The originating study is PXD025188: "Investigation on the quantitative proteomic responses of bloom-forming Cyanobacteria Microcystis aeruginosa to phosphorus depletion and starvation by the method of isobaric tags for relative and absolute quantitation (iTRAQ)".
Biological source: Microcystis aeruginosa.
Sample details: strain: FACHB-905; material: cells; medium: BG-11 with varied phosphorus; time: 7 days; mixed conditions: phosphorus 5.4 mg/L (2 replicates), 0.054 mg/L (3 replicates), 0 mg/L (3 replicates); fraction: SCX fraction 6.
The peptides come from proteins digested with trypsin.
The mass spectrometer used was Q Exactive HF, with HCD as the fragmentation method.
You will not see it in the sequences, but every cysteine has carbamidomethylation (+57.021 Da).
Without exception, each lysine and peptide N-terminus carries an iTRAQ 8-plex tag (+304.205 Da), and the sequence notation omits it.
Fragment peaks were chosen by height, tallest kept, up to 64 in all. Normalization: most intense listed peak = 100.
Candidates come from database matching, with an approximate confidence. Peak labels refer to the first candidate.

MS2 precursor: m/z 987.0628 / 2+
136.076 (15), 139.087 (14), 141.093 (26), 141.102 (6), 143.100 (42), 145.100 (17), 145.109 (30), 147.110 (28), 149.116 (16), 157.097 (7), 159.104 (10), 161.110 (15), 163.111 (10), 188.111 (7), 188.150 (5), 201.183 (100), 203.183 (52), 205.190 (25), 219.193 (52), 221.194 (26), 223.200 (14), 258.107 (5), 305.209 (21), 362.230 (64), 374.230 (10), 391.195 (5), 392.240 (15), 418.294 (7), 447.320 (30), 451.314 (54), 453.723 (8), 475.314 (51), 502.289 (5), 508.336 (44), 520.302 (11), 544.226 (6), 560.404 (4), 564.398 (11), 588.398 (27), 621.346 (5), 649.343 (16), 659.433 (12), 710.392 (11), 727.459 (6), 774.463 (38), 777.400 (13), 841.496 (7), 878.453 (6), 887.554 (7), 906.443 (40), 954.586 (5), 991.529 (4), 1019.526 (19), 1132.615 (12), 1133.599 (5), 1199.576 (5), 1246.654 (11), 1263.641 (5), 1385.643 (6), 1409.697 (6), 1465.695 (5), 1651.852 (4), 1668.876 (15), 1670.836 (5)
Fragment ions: {"y1 +K": 451.31, "y2 +I": 564.40, "y3 +Y": 727.46, "y4 +N": 841.50, "y5 +L": 954.59, "b1 +S": 392.24, "b2 +Q": 520.30, "b3 +E": 649.34, "b4 +Q": 777.40, "b5 +E": 906.44, "b6 +I": 1019.53, "b7 +L": 1132.62, "b8 +N": 1246.65, "b9 +Y": 1409.70, "b2-H2O": 502.29, "a3": 621.35, "a5": 878.45, "a6": 991.53, "int(LNY)": 391.20, "Y immonium": 136.08, "intact tag": 305.21}
Suggested sequence: SQEQEILNYIK (confidence 0.99)
Molecular formula: C74[13C]14H145N21[15N]2O27; Monoisotopic mass: 1972.1091 Da; Precursor error: +1.0 ppm; Backbone bonds with an ion: 10 of 10; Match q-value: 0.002; From protein: Heat shock protein DnaJ-like (MAE_44490, B0JTG8); Species: Microcystis aeruginosa; Residues the ladder does not order: none